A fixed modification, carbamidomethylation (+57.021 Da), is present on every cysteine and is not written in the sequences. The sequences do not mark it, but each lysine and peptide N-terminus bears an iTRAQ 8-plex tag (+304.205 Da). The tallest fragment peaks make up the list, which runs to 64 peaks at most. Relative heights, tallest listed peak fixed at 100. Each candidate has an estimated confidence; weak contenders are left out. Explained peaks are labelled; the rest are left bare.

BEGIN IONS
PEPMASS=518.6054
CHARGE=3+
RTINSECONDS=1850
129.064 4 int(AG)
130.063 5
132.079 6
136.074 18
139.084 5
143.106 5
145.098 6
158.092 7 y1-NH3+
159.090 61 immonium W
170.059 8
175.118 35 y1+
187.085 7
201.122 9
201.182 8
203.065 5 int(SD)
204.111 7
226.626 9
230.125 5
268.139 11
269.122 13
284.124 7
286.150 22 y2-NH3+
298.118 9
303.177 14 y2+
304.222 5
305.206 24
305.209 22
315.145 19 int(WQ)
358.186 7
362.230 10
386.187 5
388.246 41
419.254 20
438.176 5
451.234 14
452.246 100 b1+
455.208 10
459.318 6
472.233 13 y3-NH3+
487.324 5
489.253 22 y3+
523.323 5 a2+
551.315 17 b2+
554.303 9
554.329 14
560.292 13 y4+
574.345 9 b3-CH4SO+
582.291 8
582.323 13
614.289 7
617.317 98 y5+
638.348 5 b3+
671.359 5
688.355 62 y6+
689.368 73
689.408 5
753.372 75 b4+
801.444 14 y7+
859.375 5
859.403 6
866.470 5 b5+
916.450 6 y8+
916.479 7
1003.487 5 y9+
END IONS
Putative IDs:
1. M[Oxidation]VSDIAGAWQR 0.99
Modifications: oxidation on M1
Chemical formula: C60[13C]7H108N19[15N]O20S
Theoretical neutral mass: 1552.7975 Da
Error: -2.0 ppm
Intensity explained: 57%
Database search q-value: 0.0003
Organism: Felis catus
Neutral mass: 1552.794 Da
Order taken from the database: none

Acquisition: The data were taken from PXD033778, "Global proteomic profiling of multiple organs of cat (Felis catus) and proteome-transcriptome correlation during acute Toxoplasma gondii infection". This one is from Felis catus. Conditions of this sample: time: 7 days post-infection. Enzyme: trypsin. Mass spectrometer used: TripleTOF 5600.